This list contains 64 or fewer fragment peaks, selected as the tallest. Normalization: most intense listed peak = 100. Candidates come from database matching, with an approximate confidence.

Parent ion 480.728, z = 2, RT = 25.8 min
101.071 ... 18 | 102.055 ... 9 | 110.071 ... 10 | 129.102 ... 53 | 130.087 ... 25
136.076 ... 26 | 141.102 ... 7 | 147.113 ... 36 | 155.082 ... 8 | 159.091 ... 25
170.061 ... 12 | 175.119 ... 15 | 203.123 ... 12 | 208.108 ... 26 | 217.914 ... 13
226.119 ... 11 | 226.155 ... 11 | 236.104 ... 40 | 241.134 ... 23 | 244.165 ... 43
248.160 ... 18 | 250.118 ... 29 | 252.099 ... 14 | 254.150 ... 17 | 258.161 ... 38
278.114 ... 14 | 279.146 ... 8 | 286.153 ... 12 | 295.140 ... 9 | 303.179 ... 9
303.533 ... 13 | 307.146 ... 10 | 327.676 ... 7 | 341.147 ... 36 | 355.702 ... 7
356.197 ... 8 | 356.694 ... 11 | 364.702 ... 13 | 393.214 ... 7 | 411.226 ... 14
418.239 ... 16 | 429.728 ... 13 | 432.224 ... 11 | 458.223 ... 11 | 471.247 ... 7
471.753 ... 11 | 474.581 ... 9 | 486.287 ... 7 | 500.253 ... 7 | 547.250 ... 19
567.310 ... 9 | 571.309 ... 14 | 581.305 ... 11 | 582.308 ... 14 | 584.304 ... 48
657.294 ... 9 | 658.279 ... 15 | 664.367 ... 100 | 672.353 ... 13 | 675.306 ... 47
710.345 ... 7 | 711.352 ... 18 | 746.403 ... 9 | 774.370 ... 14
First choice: WVQDEQR, 90%
Calculated monoisotopic mass: 959.4461 Da
Backbone bonds with an ion: 6 of 6
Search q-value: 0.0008
Protein match: Sugar ABC transporter substrate-binding protein (chvE, A0ABT6TLF7)
Protein positions: 47-53
Neutral mass: 959.441 Da
Annotated peaks: {"y1": 175.12, "y2": 303.18, "y3": 432.22, "y4": 547.25, "y5": 675.31, "y6": 774.37, "b2": 286.15, "b5": 658.28, "y5-H2O": 657.29, "a2": 258.16, "immonium Q": 101.07, "immonium E": 102.06, "immonium W": 159.09}

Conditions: The sample originates from Cohnella sp. The sample: strain: 56 VKM B-36720; genome: JAZDQE000000000; material: culture supernatant (secretome); extract: in-gel tryptic digest. Protease: trypsin. Fragmentation: HCD; instrument: Q Exactive HF.